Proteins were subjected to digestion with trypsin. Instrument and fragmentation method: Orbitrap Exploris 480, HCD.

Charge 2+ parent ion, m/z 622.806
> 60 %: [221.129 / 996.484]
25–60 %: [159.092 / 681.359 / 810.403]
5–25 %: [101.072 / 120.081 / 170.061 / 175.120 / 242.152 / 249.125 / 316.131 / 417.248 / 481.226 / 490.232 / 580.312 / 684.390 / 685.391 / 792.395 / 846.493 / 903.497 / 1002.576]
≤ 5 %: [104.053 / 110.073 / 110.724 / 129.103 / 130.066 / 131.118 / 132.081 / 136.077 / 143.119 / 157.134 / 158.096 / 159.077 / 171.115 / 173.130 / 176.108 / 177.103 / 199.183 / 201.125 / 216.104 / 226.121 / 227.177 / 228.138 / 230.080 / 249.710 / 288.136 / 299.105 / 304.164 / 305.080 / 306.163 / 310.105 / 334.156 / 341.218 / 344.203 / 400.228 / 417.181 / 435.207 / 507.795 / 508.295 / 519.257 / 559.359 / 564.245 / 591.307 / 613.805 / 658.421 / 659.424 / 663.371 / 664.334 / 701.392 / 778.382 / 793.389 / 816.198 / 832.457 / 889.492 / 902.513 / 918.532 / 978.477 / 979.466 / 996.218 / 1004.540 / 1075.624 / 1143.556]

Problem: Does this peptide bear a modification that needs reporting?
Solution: Negative.

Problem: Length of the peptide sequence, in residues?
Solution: It has 9 residues.

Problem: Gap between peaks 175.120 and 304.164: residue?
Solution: Peak-to-peak difference 129.044; matches glutamate (E), residue mass 129.043.

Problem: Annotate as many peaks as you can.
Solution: immonium F at 120.081, immonium Y at 136.077, y(1)-NH3 at 158.096, immonium W at 159.092, y(1) at 175.120, a(2) at 221.129, b(2) at 249.125, int. WE-CO at 288.136, y(2) at 304.164, int. FW-CO at 306.163, int. WE at 316.131, int. FW at 334.156, int. WET at 417.181, y(3) at 417.248, b(3) at 435.207, y(7)-NH3++ at 490.232, b(4) at 564.245, y(4) at 580.312, p-H2O++ at 613.805, y(5)-NH3 at 664.334, y(5) at 681.359, y(6)-H2O at 792.395, y(6) at 810.403, y(7)-H2O at 978.477, y(7)-NH3 at 979.466, y(7) at 996.484, y(8) at 1143.556

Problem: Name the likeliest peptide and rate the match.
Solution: TFWETYLER
Posterior probability: 0.99
Also possible: none in contention

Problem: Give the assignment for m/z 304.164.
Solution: m/z 304.164 is y(2): the last 2 residues (ER), charge 1+.

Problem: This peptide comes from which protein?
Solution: Aminoglycoside phosphotransferase (C3Y92_07840, A0A4P6HJU8, Solidesulfovibrio carbinolicus), residues 301 to 309.